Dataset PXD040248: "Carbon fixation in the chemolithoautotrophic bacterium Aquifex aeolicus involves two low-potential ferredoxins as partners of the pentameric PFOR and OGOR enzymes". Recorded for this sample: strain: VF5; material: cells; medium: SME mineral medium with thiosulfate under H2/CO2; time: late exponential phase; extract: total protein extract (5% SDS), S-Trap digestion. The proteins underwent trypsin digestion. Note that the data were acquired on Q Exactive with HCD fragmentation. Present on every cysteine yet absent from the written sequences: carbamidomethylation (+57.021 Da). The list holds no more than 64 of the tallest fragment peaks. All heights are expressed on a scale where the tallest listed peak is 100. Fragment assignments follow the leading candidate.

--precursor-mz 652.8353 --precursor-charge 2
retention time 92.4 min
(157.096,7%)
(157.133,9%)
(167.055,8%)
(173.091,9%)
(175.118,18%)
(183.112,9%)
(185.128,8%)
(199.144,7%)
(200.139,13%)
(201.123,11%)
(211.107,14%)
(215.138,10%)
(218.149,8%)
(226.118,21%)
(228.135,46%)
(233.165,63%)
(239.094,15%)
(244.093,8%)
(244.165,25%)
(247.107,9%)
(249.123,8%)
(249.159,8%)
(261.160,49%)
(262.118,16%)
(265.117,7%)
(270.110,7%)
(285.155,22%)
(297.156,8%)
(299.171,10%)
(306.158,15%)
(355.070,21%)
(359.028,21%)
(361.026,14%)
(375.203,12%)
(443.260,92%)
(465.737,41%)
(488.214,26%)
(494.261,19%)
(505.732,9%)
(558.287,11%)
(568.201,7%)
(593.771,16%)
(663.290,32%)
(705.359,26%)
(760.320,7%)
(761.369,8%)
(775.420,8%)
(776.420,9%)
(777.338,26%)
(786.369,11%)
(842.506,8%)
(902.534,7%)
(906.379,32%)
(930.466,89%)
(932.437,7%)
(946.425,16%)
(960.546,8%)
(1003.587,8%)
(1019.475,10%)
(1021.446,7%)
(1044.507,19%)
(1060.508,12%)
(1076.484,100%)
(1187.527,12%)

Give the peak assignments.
{"218.149": "y(2)+", "443.260": "y(4)+", "558.287": "y(5)+", "705.359": "y(6)+", "930.466": "y(8)+", "465.737": "y(8)++", "1044.507": "y(9)+", "261.160": "b(2)+", "375.203": "b(3)+", "200.139": "y(2)-H2O+", "201.123": "y(2)-NH3+", "233.165": "a(2)+", "297.156": "int(PQA)", "488.214": "int(PQFD)"}

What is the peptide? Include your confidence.
LFNPQFDPQAK
How sure: 99%

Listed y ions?
y2, y4, y5, y6, y8 and y9.